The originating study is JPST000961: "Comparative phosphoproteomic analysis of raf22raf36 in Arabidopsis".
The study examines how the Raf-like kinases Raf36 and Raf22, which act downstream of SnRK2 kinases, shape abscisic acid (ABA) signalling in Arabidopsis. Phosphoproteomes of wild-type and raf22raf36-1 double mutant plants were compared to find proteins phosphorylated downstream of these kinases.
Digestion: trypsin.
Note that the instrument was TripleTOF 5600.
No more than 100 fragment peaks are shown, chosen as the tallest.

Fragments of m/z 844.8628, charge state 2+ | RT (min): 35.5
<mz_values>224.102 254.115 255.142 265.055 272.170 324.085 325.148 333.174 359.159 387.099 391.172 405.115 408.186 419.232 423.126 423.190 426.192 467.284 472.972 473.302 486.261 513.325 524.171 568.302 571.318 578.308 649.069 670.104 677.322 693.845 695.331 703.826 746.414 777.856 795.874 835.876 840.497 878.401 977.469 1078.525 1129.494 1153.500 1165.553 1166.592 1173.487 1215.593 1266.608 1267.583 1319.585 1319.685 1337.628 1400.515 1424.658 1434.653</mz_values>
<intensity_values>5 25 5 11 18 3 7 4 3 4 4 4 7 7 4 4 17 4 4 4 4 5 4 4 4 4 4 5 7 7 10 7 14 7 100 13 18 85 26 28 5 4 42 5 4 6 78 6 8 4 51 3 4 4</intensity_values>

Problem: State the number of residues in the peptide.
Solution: The peptide is 15 residues long.

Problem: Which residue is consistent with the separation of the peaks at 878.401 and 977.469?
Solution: The gap comes to 99.068. The residue that fits is valine (V), residue mass 99.068.

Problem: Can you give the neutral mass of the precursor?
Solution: Multiplying (m/z − 1.00728) by 2 gives a neutral mass of 1687.711 Da.

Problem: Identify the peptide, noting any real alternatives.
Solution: S[+79.9663]PSATSTVSNEEFPR
Assignment confidence: 0.98
Alternatives: none close

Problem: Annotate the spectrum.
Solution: 795.874: precursor-H3PO4(2+), 878.401: y_7, 1266.608: y_11, 1337.628: y_12, 1165.553: y_10, 1078.525: y_9, 977.469: y_8, 254.115: b_3-H3PO4, 272.170: y_2, 426.192: b_5-H3PO4, 265.055: b_2, 1319.585: b_13-H3PO4, 325.148: b_4-H3PO4, 419.232: y_3, 677.322: y_5, 703.826: y_13-H2O(2+), 255.142: y_2-NH3, 423.126: b_4, 405.115: b_4-H2O, 524.171: b_5, 1424.658: y_13, 1400.515: b_13-NH3

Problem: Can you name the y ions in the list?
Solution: y2, y3, y5, y7, y8, y9, y10, y11, y12 and y13.